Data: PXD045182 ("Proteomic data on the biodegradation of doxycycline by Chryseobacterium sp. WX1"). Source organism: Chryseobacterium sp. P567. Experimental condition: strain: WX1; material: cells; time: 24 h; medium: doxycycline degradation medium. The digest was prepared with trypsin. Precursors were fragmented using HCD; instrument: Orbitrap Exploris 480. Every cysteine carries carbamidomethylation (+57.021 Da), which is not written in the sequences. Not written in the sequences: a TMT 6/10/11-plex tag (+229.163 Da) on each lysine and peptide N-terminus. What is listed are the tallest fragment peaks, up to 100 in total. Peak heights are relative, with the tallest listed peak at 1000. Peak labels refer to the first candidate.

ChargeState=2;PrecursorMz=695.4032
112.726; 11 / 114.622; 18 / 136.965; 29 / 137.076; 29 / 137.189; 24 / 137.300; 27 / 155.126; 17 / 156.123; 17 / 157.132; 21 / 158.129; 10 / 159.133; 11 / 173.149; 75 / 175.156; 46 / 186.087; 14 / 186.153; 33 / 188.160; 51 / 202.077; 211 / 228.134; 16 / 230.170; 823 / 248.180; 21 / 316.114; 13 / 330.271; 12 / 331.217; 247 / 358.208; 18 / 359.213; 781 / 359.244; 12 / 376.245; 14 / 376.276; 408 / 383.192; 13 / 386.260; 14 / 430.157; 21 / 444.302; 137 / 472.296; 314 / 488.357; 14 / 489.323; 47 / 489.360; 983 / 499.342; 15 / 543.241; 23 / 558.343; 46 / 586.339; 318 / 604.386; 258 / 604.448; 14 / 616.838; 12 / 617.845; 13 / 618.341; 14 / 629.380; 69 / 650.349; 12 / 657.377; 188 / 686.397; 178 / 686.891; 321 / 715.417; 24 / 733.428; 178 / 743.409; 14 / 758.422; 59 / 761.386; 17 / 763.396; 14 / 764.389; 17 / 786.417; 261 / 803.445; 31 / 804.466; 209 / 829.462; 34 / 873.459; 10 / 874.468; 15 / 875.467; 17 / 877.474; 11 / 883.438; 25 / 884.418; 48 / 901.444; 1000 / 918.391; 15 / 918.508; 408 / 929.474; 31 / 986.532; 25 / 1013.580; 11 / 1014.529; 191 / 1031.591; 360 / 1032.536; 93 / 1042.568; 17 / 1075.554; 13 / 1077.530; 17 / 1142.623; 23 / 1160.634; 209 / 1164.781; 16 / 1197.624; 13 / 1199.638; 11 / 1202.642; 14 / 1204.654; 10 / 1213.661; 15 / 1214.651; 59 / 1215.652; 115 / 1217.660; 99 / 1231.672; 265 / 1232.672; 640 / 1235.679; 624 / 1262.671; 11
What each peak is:
186.087	NA internal
228.134	IN internal
230.170	tag ion
316.114	AED internal
331.217	a1
358.208	y4-H2O^2
359.213	b1
376.276	y1
430.157	NAED internal
444.302	a2
472.296	b2
489.360	y2
558.343	a3
586.339	b3
604.386	y3
629.380	a4
657.377	b4
686.397	prec-H2O^2
686.891	prec-NH3^2
715.417	y4-H2O
733.428	y4
758.422	a5
786.417	b5
804.466	y5
883.438	b6-H2O
884.418	b6-NH3
901.444	b6
918.508	y6
986.532	a7
1013.580	y7-H2O
1014.529	b7
1031.591	y7
Best candidate: EINAEDLK (confidence 99%)
Modified residues: only the fixed ones; Calculated mass: 1388.7917 Da; Mass error: +0.1 ppm; Backbone bonds with an ion: 7 of 7; Precursor neutral mass: 1388.792 Da